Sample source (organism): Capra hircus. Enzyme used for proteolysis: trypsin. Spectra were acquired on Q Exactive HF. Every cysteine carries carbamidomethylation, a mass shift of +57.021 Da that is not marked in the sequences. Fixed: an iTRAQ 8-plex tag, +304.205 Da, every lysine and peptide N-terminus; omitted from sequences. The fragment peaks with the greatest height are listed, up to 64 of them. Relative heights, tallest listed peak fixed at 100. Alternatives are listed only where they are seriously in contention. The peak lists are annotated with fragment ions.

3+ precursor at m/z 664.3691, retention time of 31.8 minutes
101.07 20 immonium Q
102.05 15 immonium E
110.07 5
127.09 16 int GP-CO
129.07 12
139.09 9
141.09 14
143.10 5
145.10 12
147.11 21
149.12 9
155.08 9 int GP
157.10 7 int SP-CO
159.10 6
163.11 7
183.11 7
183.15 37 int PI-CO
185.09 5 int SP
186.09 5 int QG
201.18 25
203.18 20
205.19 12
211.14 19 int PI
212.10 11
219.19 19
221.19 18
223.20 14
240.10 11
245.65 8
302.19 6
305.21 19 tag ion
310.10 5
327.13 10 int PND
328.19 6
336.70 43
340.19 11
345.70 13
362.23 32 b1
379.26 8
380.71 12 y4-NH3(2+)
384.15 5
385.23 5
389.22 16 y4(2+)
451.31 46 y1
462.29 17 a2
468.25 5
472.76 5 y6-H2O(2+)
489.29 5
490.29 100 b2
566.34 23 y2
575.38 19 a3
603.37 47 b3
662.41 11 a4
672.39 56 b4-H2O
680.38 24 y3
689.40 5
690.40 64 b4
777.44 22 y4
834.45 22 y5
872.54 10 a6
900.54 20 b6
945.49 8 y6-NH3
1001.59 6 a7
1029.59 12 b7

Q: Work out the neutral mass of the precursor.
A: By the relation M = (m/z − 1.00728) × 3, M is 1990.085 Da.

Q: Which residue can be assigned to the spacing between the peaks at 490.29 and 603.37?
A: A gap of 113.08 fits leucine or isoleucine (L/I), residue mass 113.08.

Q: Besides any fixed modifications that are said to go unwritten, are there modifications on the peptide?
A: Nope.

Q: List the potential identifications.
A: GQISPIEQGPNDK (prob. 99%)

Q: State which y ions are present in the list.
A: y1, y2, y3, y4 and y5.

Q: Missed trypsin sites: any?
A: No missed cleavages.

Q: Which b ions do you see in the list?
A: b1, b2, b3, b4, b6 and b7.

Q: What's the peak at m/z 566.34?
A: Ion: y2. m/z: 566.34. Corresponds to the last 2 residues (DK), charge 1+.